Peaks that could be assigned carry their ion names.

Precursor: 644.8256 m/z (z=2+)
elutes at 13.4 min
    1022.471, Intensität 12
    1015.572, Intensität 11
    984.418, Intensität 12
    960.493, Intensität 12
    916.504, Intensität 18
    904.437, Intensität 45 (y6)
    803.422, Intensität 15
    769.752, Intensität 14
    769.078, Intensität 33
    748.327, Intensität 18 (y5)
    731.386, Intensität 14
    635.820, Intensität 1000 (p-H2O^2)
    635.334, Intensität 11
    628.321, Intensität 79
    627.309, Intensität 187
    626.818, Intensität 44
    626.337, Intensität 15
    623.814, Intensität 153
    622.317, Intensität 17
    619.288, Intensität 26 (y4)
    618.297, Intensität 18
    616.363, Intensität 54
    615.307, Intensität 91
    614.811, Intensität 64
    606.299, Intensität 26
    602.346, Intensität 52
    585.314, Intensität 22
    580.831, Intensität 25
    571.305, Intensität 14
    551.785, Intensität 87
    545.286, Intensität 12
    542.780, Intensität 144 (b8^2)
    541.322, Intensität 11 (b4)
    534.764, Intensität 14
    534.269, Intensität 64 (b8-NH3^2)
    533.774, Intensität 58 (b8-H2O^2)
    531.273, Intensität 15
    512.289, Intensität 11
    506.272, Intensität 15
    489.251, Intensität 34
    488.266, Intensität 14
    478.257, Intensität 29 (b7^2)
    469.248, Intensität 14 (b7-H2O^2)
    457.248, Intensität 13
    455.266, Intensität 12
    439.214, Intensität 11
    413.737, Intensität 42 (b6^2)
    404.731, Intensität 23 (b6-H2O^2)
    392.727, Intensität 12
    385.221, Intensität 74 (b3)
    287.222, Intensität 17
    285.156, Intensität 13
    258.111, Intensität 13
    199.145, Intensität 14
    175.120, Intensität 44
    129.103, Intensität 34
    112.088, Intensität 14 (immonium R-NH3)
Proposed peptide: RLDREREEW
ID confidence: 98%
Modified residues: none
Elemental formula: C54H85N19O18
Calculated monoisotopic mass: 1287.6320 Da
Precursor mass error: +3.6 ppm
Protein: AbrB/MazE/SpoVT family DNA-binding domain-containing protein (GFC01_06555, A0A6N7IPU2)
Stretches of unproven order: R1-D3

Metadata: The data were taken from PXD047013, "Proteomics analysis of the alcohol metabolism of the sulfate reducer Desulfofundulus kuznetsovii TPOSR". Sample species: Desulfofundulus sp. TPOSR. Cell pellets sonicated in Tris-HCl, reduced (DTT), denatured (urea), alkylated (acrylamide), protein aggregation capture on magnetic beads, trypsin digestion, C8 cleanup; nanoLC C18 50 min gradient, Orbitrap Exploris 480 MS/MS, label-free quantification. Recorded for this sample: strain: TPOSR (DSM 110707); genome: GCF_011393055.1; material: cells; treatment: lactate (20 mM) as electron donor; time: mid-exponential phase. The proteins underwent trypsin digestion. Recorded with HCD fragmentation (instrument: Orbitrap Exploris 480).